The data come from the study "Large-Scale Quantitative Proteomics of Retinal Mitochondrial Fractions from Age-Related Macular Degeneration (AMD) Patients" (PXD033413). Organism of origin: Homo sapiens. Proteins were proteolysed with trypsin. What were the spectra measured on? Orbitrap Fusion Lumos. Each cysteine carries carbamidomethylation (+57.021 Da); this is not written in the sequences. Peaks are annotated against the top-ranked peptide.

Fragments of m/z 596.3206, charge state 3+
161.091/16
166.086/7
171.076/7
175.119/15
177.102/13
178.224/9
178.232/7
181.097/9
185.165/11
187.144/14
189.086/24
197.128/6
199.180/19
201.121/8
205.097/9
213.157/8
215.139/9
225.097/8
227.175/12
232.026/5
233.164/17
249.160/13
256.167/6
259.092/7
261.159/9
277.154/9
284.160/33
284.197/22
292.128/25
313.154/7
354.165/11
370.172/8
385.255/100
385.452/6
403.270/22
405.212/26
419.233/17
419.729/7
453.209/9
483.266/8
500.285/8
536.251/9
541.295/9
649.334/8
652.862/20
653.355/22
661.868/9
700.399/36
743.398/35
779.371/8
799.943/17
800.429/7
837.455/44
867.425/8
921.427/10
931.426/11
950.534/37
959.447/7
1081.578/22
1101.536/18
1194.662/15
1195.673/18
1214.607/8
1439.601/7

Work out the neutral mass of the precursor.
From (m/z − 1.00728) × 3 we get 1785.940 Da.

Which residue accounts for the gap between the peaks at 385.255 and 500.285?
It works out to 115.030, which fits aspartate (D) (residue mass 115.027).

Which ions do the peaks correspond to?
385.26 → y3
837.46 → y7
950.53 → y8
700.40 → y6
743.40 → y12^2+
284.16 → b3-H2O
405.21 → int. IYQ
292.13 → int. YQ
189.09 → b2
653.36 → y11-NH3^2+
1081.58 → y9
652.86 → y11-H2O^2+
1195.67 → y10 M+1
799.94 → y13^2+
419.23 → y7^2+
161.09 → a2
1194.66 → y10
175.12 → y1
187.14 → int. TI-CO
249.16 → int. IY-CO
541.30 → y9^2+
277.15 → int. IY
215.14 → int. TI
661.87 → y11^2+
536.25 → int. YQLM
453.21 → int. HSLD
500.29 → y4
225.10 → int. HS
201.12 → int. SL
171.08 → b2-H2O
197.13 → int. TI-H2O

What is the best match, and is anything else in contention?
STIYQLMLHSLDPLR
Posterior probability: 99%
Alternatives: none in contention